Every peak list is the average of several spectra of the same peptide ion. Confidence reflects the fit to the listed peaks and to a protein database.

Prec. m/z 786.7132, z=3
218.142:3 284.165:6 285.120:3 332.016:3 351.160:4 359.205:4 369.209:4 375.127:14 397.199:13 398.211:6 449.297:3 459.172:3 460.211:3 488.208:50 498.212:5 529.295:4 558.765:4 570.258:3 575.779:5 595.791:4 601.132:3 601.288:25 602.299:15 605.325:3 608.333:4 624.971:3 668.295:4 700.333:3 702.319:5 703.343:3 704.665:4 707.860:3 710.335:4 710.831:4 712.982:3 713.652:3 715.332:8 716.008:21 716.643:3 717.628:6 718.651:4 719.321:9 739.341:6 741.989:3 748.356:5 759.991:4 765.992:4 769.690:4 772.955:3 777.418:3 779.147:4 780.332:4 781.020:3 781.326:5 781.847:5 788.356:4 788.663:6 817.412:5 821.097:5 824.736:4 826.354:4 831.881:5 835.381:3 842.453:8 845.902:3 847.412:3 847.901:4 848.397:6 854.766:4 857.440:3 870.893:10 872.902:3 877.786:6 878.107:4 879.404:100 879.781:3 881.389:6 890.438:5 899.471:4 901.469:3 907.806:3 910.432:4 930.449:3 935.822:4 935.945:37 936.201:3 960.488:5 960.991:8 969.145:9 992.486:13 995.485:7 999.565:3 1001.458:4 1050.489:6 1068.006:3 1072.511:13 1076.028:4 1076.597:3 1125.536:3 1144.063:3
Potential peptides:
1. DVC[Carbamidomethyl]IIPVSAHGTNPASAAM[Oxidation]VGM[Oxidation]K [very likely]
Formula: C98H164N28O33S3 | Monoisotopic mass: 2357.1178 Da | Backbone bonds with an ion: 11 of 22
Peaks accounted for: 879.404 -> y18++, 488.208 -> b4, 935.945 -> y19++, 601.288 -> b5, 602.299 -> b5 isotope, 375.127 -> b3, 1072.511 -> y21++, 992.486 -> y20++, 870.893 -> y18-NH3++, 715.332 -> y21+++, 960.991 -> y20-CH4SO++ isotope, 995.485 -> b20-H2O++, 848.397 -> y18-CH4SO++ 2nd isotope, 739.341 -> y7, 781.326 -> y16++, 748.356 -> y22+++, 702.319 -> y14++, 960.488 -> y20-CH4SO++, 826.354 -> y8, 847.901 -> y18-CH4SO++ isotope, 351.160 -> y3, 668.295 -> y6, 845.902 -> b17++, 872.902 -> b18-NH3++, 847.412 -> y18-CH4SO++, 930.449 -> y10-CH4SO, 781.020 -> prec-NH3+++, 460.211 -> a4

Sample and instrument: organism=Zea mays. Fragmentation method: CID.